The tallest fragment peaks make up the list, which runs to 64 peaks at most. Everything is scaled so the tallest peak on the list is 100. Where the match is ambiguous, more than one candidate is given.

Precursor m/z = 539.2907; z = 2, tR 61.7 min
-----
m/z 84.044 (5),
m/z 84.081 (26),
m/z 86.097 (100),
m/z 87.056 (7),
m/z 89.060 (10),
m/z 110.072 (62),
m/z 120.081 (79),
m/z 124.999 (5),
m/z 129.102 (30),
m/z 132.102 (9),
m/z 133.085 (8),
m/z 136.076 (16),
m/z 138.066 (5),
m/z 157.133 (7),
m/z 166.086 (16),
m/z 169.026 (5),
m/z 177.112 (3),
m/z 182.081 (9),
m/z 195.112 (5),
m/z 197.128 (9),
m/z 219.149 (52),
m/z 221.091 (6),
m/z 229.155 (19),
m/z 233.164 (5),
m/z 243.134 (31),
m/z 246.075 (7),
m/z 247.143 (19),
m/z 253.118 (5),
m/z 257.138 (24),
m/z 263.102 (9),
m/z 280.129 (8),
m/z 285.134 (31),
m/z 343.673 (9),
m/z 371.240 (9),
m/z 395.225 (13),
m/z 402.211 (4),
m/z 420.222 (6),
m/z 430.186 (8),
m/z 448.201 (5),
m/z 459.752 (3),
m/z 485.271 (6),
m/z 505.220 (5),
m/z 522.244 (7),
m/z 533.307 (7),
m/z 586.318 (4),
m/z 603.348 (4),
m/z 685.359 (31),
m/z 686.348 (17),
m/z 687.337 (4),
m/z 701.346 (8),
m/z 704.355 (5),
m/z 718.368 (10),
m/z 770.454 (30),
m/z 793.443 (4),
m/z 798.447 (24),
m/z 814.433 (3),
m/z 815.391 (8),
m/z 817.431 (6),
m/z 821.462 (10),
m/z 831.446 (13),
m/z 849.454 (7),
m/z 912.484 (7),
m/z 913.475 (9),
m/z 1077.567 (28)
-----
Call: HFYGKAIEL
Confidence: very strong
Molecular formula: C52H76N12O13
Explained intensity: 52%
Bond coverage: 6 of 8
Protein match: Small glutamine-rich tetratricopeptide repeat-containing protein alpha (SGTA, O43765)
Protein positions: 112-120
Species: Homo sapiens
Measured neutral mass: 1076.567 Da
Residues the ladder does not order: H1-F2, K5-A6
Identified fragments: {"Imm-L/I": 86.097, "Imm-F": 120.081, "Imm-H": 110.072, "y2-H2O": 243.134, "b2": 285.134, "parent": 1077.567, "Imm-K-NH3": 84.081, "a2": 257.138, "b6-H2O": 686.348, "Imm-Y": 136.076, "b6-H2O 2+": 343.673, "y1": 132.102, "b3-H2O": 430.186, "int YGKA": 420.222, "int YG": 221.091, "b7": 817.431, "Imm-E-H2O": 84.044, "b6": 704.355, "b3": 448.201, "b4 2+": 253.118, "b4": 505.220, "y7": 793.443, "b6-NH3": 687.337}

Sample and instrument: The sample was prepared from Homo sapiens. Sample conditions: extract: MHC class I immunoprecipitated peptides. Proteolytic digestion was not part of the sample preparation. Instrument of acquisition: orbitrap.